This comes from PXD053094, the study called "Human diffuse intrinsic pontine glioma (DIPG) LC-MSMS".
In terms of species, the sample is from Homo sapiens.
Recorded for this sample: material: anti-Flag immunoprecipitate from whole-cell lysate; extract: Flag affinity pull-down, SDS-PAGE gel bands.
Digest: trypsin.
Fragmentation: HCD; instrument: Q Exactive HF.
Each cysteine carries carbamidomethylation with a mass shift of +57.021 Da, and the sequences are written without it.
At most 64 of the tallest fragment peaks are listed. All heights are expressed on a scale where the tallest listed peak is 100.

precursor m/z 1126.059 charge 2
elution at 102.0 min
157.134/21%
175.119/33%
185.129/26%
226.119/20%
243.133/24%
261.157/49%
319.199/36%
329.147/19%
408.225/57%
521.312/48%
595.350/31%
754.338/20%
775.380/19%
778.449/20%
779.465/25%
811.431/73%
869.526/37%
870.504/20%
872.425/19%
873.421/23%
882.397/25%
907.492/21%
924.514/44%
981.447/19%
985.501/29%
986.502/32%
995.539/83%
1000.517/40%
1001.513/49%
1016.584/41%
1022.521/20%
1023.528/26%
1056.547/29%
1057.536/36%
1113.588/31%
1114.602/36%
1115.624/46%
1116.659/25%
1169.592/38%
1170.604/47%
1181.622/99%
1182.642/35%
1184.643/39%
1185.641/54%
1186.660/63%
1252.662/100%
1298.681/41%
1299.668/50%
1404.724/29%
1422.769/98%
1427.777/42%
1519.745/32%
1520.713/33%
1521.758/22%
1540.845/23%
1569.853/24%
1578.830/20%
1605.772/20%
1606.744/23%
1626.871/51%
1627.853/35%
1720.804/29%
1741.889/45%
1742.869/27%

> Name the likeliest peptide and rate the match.
GTSTYDGFGLAWAISEYIATK
Match probability: 0.99

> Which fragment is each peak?
319.199 y3; 595.350 y5; 811.431 y7; 924.514 y8; 995.539 y9; 1181.622 y10; 1252.662 y11; 1422.769 y13; 1569.853 y14; 1626.871 y15; 1741.889 y16; 907.492 y8-NH3; 329.147 b4-H2O; 981.447 b10-H2O

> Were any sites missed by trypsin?
No site was missed.